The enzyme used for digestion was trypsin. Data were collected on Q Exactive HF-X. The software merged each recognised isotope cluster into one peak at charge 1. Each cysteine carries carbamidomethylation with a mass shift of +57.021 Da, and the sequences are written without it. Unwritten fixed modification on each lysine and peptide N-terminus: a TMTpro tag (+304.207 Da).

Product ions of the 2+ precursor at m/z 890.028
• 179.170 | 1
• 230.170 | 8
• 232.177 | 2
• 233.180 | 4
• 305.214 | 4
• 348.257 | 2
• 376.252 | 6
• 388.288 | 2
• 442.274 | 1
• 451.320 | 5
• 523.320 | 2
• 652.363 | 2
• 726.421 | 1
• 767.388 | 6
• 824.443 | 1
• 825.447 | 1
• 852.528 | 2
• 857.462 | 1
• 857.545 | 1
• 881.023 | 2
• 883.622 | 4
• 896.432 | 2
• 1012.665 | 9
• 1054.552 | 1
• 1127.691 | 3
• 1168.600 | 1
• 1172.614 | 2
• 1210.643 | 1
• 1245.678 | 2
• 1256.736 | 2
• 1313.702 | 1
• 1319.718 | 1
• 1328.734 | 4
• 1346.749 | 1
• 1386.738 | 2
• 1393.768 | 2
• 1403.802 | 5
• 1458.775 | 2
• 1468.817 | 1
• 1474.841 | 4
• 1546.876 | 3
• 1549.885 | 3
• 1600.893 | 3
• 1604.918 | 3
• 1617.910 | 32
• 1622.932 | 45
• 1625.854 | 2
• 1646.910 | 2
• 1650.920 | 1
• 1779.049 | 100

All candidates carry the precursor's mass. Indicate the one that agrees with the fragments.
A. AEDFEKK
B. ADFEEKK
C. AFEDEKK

Choice C (AFEDEKK).

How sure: 0.99
Fragment matches:
305.214,tag ion
348.257,a1
376.252,b1
451.320,y1
523.320,b2
652.363,b3
767.388,b4
881.023,precursor-H2O++
883.622,y2
896.432,b5
1012.665,y3
1127.691,y4
1256.736,y5
1328.734,b6
1403.802,y6
1779.049,precursor